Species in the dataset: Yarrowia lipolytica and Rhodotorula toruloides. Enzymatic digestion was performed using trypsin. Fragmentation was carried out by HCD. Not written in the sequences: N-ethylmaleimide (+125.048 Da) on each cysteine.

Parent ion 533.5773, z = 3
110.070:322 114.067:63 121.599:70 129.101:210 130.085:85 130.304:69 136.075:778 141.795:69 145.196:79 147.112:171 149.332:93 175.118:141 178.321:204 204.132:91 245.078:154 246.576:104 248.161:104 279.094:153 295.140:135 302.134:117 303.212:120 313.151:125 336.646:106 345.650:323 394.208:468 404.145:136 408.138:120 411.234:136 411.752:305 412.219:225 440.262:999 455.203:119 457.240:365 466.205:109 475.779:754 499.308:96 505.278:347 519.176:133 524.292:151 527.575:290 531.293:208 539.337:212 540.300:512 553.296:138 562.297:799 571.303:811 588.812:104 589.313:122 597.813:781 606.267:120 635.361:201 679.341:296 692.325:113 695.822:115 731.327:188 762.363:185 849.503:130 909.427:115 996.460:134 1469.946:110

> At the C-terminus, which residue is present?
K (lysine).

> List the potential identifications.
HAAGEHSFGVDGETGK
Estimated confidence: high, 99%

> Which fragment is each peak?
mz,ion
110.07,H immonium
129.10,y1-H2O
130.09,y1-NH3
147.11,y1
204.13,y2
302.13,b6++
336.65,b7-H2O++
345.65,b7++
466.21,b5
527.58,prec-H2O+++
606.27,y6
695.82,y14++
731.33,y15++
762.36,y8
909.43,y9
996.46,y10

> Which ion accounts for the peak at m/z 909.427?
The signal at m/z 909.427 corresponds to y9, namely the last 9 residues (FGVDGETGK), charge 1+.

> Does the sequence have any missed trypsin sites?
It has none.

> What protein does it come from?
T-complex protein 1 subunit gamma (AAT19DRAFT_15715, A0A2T0A4M0, Rhodotorula toruloides), residues 468 to 483 (shared; other genes: 2).